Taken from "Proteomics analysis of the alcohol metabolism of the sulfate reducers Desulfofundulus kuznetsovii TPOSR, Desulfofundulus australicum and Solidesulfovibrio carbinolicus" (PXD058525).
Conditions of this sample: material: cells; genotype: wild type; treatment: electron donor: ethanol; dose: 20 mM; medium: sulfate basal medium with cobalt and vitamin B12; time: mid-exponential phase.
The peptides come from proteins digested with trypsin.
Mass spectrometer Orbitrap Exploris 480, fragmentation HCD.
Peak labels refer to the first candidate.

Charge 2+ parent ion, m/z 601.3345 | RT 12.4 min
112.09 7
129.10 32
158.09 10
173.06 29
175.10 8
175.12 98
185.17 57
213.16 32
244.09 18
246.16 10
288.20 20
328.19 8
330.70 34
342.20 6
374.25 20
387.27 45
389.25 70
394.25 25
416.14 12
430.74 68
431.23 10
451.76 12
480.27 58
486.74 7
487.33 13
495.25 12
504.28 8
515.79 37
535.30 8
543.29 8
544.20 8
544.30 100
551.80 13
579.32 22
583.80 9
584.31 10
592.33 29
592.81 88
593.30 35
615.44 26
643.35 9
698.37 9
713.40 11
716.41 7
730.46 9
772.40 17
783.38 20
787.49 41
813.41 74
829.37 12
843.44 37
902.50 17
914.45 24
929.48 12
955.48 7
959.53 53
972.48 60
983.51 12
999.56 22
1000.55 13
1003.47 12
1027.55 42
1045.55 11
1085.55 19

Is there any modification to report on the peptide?
No modification to report.

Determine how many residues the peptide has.
The peptide is 10 residues long.

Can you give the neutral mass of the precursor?
Take the m/z, subtract 1.00728, multiply what remains by 2, and you get 1200.654 Da.

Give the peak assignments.
175.12 = y1, 288.20 = y2, 389.25 = y3, 504.28 = y4, 330.70 = y5++, 430.74 = y7++, 495.25 = y8++, 551.80 = y9++, 213.16 = b2, 342.20 = b3, 813.41 = b7, 914.45 = b8, 1027.55 = b9, 158.09 = y1-NH3, 643.35 = y5-NH3, 772.40 = y6-NH3, 843.44 = y7-NH3, 972.48 = y8-NH3, 486.74 = y8-NH3++, 1085.55 = y9-NH3, 543.29 = y9-NH3++, 185.17 = a2, 592.33 = precursor-H2O++, 592.81 = precursor-NH3++, 112.09 = R-NH3 immonium

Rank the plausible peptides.
VLEAERDTLR [99%]